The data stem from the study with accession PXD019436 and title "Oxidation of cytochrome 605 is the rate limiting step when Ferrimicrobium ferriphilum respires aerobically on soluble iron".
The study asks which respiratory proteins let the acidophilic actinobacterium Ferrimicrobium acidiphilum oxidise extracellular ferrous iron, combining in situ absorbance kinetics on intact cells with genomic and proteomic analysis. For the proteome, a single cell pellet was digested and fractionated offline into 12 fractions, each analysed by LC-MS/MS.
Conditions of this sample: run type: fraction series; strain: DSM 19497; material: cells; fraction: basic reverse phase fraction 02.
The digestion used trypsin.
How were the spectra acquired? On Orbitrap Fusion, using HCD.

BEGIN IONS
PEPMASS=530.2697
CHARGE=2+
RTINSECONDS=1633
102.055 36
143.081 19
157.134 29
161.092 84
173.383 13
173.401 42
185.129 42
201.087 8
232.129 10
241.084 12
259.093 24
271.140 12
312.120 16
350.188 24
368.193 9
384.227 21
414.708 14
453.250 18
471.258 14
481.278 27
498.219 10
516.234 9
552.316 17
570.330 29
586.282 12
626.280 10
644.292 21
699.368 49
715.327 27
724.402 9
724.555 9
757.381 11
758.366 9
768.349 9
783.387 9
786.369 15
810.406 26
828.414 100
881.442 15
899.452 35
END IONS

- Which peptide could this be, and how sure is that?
  LAAGASVEEAAA [0.99]

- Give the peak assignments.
  161.092 -> y2 | 232.129 -> y3 | 185.129 -> b2 | 384.227 -> b5 | 471.258 -> b6 | 570.330 -> b7 | 699.368 -> b8 | 828.414 -> b9 | 899.452 -> b10 | 143.081 -> y2-H2O | 786.369 -> y9-H2O | 453.250 -> b6-H2O | 552.316 -> b7-H2O | 810.406 -> b9-H2O | 881.442 -> b10-H2O | 157.134 -> a2 | 201.087 -> int EA | 241.084 -> int EE-H2O | 259.093 -> int EE | 271.140 -> int AAGA | 102.055 -> immonium E

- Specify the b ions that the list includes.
  b2, b5, b6, b7, b8, b9 and b10.

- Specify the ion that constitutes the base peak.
  The signal at m/z 828.414 is annotated b9: the first 9 residues (LAAGASVEE), charge 1+.